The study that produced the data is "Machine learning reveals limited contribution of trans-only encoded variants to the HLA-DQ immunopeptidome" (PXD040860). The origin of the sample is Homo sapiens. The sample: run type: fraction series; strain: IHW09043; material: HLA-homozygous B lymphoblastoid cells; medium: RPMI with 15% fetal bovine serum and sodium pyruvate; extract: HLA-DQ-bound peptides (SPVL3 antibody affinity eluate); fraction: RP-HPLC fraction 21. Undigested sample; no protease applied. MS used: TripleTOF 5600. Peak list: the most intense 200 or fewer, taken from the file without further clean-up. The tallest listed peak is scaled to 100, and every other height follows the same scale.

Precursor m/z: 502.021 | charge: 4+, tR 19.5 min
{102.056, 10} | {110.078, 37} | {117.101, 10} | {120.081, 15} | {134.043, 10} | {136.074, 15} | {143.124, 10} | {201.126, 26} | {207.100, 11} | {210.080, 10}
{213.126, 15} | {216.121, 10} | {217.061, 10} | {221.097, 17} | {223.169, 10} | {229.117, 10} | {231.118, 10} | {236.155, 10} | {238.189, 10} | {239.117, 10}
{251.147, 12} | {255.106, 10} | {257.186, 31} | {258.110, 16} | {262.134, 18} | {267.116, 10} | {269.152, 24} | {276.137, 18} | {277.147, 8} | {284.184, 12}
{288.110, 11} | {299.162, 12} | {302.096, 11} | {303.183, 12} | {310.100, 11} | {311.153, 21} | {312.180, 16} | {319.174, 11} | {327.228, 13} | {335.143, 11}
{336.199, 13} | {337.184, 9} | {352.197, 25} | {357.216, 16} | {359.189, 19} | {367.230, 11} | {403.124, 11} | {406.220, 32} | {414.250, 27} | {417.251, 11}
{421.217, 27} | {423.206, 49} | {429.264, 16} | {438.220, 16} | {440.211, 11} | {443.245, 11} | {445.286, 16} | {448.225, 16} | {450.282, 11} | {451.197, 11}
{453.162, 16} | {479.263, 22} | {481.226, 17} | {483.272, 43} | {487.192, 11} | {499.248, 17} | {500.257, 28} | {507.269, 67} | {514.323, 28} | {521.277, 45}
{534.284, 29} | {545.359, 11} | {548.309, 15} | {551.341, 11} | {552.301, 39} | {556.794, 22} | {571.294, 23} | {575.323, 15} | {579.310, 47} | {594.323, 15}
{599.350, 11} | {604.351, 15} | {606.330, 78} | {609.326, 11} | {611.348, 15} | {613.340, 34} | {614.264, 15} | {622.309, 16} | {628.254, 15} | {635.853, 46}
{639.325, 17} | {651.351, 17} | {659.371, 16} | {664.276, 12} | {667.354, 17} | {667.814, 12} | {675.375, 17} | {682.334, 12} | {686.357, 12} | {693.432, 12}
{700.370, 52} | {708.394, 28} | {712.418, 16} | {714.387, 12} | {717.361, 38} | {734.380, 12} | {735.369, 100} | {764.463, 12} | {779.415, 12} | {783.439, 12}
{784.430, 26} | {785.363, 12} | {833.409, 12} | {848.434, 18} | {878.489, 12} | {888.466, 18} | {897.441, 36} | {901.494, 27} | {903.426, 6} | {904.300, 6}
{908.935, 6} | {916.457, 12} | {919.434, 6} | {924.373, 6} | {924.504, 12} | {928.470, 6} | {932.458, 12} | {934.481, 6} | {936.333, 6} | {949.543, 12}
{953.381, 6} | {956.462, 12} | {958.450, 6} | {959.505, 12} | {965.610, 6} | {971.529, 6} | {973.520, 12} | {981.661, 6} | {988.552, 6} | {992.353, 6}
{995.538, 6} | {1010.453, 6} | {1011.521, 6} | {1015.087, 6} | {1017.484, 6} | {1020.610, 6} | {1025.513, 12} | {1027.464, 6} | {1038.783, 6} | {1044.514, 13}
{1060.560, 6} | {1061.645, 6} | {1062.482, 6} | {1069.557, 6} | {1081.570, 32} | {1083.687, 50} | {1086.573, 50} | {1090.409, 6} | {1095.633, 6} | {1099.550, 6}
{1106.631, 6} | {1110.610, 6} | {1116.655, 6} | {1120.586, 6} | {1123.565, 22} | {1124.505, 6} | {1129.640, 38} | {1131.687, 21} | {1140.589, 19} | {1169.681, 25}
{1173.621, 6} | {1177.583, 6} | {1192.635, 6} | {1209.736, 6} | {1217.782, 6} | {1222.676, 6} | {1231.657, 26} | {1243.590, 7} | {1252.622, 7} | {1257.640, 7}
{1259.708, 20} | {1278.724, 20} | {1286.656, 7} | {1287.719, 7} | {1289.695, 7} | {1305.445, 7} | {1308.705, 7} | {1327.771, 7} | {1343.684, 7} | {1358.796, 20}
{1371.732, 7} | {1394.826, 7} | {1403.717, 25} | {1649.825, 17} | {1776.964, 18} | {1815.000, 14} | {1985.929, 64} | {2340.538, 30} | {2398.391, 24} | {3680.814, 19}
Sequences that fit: {"REKQPNYGLAIEVTHLH": "near certain, 99%"}
Modified residues: none
Chemical formula: C89H141N27O26
Explained intensity: 21%
Bonds covered: 8 of 16
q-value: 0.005
Source protein: Bone morphogenetic protein 4 (BMP4, P12644)
Observed mass: 2004.055 Da
Stretches of unproven order: R1-K3, Q4-Y7, G8-L9, H15-H17
Peak assignments: 406.220 y3 | 507.269 y4 | 606.330 y5 | 735.369 y6 | 414.250 b3 | 916.457 b7 | 1086.573 b9 | 579.310 b10²⁺ | 635.853 b11²⁺ | 700.370 b12²⁺ | 717.361 y6-H2O | 359.189 y6-H2O²⁺ | 901.494 y8-H2O | 956.462 b8-NH3 | 1069.557 b9-NH3 | 1140.589 b10-NH3 | 888.466 a7 | 352.197 internal-THL | 102.056 immonium E | 136.074 immonium Y